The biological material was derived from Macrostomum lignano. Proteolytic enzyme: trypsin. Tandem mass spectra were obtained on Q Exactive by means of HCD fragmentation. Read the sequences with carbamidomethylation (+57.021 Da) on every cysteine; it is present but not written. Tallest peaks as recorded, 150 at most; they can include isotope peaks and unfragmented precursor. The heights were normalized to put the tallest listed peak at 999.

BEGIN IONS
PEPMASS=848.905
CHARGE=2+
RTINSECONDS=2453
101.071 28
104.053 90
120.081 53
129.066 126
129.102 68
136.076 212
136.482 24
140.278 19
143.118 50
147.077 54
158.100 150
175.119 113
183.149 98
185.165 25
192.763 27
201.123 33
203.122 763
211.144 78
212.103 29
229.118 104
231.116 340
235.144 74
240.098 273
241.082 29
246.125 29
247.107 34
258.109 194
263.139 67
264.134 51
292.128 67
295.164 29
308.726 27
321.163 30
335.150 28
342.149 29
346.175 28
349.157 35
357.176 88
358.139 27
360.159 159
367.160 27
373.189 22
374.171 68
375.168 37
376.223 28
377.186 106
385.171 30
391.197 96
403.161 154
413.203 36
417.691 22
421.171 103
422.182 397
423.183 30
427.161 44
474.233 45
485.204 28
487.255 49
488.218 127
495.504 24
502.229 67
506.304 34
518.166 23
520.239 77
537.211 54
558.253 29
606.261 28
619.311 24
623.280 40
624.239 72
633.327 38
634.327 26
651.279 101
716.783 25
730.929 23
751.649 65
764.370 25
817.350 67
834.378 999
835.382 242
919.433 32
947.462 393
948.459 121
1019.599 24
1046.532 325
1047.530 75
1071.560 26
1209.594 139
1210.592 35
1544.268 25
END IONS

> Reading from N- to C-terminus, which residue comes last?
The residue is arginine (R).

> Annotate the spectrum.
m/z 175.119: y1
m/z 335.150: y2
m/z 422.182: y3
m/z 537.211: y4
m/z 624.239: y5
m/z 834.378: y7
m/z 417.691: y7^2
m/z 947.462: y8
m/z 474.233: y8^2
m/z 1046.532: y9
m/z 1209.594: y10
m/z 231.116: b2
m/z 360.159: b3
m/z 488.218: b4
m/z 651.279: b5
m/z 817.350: y7-NH3
m/z 342.149: b3-H2O
m/z 203.122: a2
m/z 183.149: internal LP-CO
m/z 201.123: internal IS
m/z 211.144: internal LP
m/z 229.118: internal VE
m/z 235.144: internal YV-CO
m/z 240.098: internal EQ-H2O
m/z 258.109: internal EQ
m/z 263.139: internal YV
m/z 264.134: internal QY-CO
m/z 292.128: internal QY
m/z 357.176: internal VEQ
m/z 376.223: internal YVL
m/z 391.197: internal QYV
m/z 403.161: internal EQY-H2O
m/z 413.203: internal PISD
m/z 421.171: internal EQY
m/z 520.239: internal VEQY
m/z 101.071: Imm-Q
m/z 104.053: Imm-M
m/z 136.076: Imm-Y
m/z 423.183: y3 isotope
m/z 835.382: y7 isotope
m/z 948.459: y8 isotope
m/z 1047.530: y9 isotope
m/z 1210.592: y10 isotope

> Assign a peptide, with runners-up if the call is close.
MVEQYVLPISDSCR [confident]

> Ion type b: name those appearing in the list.
b2, b3, b4 and b5.